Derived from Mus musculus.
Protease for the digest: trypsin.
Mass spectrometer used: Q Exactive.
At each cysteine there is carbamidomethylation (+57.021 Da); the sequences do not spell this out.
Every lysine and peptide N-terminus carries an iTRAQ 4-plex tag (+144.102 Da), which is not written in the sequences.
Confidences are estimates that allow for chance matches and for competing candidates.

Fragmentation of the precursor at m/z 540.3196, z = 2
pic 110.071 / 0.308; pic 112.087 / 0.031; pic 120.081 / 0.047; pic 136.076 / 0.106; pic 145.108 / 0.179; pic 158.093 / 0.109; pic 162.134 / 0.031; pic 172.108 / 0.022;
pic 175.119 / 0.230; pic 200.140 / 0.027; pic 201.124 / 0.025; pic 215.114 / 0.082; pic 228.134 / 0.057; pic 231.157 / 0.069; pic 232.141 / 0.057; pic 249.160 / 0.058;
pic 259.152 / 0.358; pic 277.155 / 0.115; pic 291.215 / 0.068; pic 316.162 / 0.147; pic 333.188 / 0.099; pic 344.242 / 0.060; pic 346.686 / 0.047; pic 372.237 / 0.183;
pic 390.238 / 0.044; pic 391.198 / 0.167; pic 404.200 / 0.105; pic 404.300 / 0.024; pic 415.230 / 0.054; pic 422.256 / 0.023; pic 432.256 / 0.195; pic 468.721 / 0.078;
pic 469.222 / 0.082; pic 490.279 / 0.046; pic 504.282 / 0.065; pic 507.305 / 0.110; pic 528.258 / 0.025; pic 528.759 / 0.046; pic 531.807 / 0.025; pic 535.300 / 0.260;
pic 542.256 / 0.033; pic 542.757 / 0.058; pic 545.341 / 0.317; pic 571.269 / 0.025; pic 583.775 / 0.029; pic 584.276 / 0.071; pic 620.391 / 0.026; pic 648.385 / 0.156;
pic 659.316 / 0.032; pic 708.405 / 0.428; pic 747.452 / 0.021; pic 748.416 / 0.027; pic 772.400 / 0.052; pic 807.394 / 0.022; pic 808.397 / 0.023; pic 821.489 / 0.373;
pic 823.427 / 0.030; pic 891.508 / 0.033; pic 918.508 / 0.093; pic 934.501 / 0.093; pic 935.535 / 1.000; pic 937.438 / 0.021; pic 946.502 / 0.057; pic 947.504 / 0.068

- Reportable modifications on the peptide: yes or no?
  No, none.

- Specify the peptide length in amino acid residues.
  8 amino acid residues.

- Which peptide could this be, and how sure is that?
  NLYIVTGR
Match probability: 0.99

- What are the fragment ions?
  175.119 = y1 | 232.141 = y2 | 333.188 = y3 | 432.256 = y4 | 545.341 = y5 | 708.405 = y6 | 821.489 = y7 | 259.152 = b1 | 372.237 = b2 | 535.300 = b3 | 648.385 = b4 | 747.452 = b5 | 158.093 = y1-17 | 215.114 = y2-17 | 316.162 = y3-17 | 415.230 = y4-17 | 231.157 = a1 | 344.242 = a2 | 507.305 = a3 | 620.391 = a4 | 531.807 = prec-17^2 | 201.124 = int VT | 249.160 = int LY-28 | 277.155 = int LY | 390.238 = int LYI | 112.087 = imm. R-17 | 136.076 = imm. Y | 145.108 = tag ion

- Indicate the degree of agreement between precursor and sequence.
  The error is -1.0 ppm, given a calculated m/z of 540.3201.

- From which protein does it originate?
  Calicin (Ccin, Q8CDE2), residues 425 to 432.

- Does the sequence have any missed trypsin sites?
  Missed cleavages: none.

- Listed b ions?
  b1, b2, b3, b4 and b5.